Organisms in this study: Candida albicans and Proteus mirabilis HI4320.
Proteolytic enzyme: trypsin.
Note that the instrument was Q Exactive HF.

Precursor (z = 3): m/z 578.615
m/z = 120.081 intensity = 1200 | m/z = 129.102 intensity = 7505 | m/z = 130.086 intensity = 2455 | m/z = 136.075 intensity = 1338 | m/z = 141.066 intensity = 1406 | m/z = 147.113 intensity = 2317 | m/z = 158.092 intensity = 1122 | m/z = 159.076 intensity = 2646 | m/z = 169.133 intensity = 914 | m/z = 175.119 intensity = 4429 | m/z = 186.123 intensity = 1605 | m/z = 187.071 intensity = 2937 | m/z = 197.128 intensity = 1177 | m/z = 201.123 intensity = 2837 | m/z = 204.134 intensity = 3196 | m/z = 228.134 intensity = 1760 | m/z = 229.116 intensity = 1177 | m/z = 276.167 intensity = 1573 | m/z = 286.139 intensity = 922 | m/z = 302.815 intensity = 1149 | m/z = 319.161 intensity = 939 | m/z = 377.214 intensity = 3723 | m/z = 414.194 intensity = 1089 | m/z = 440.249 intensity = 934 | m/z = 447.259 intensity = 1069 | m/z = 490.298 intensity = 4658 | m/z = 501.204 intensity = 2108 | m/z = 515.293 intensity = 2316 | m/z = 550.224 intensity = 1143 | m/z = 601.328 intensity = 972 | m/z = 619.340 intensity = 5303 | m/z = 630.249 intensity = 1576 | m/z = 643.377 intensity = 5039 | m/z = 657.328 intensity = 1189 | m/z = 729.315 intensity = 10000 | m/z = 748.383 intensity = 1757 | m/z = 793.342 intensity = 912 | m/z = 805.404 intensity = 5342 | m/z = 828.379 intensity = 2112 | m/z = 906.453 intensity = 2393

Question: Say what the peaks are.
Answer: y1+ 175.12; y2+ 276.17; y3+ 377.21; y4+ 490.30; y5+ 619.34; y6+ 748.38; y7+ 805.40; y8+ 906.45; b2+ 229.12; b6+ 729.32; b7+ 828.38; y1-NH3+ 158.09; y5-H2O+ 601.33; a2+ 201.12; int(TG-H2O) 141.07; int(TG) 159.08; int(GE) 187.07; int(NRDD) 501.20

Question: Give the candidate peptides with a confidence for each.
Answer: VENRDDVTGEELTTR - 99%

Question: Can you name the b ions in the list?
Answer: b2, b6 and b7.